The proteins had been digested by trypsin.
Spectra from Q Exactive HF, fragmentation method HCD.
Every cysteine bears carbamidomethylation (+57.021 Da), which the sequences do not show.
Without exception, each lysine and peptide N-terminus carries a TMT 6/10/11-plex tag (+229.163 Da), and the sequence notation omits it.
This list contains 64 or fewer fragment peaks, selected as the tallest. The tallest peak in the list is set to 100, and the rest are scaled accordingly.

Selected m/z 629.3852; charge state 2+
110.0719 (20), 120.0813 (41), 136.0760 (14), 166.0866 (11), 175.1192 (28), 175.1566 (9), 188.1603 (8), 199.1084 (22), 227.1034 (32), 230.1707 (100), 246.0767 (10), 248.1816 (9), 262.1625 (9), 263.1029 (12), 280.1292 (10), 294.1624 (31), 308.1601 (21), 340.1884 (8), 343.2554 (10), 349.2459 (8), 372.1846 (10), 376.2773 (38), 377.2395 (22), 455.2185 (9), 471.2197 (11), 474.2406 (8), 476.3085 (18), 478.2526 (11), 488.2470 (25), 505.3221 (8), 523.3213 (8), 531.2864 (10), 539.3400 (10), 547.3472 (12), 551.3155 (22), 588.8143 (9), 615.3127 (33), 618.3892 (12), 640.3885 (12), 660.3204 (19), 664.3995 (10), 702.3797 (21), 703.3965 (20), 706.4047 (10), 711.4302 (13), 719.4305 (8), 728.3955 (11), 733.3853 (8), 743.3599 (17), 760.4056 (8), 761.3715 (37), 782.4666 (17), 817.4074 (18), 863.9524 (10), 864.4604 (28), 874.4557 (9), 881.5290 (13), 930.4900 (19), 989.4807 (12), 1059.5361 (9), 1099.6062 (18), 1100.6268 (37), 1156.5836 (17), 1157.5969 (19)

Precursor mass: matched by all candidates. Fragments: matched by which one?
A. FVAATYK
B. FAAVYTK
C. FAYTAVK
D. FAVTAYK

Answer: A

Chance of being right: 0.99
Identified fragments:
immonium F 120.08
immonium Y 136.08
intact tag 230.17
a1+ 349.25
y1+ 376.28
b1+ 377.24
b2+ 476.31
y2+ 539.34
b3+ 547.35
b4+ 618.39
y3+ 640.39
y4+ 711.43
b5+ 719.43
y5+ 782.47
y6+ 881.53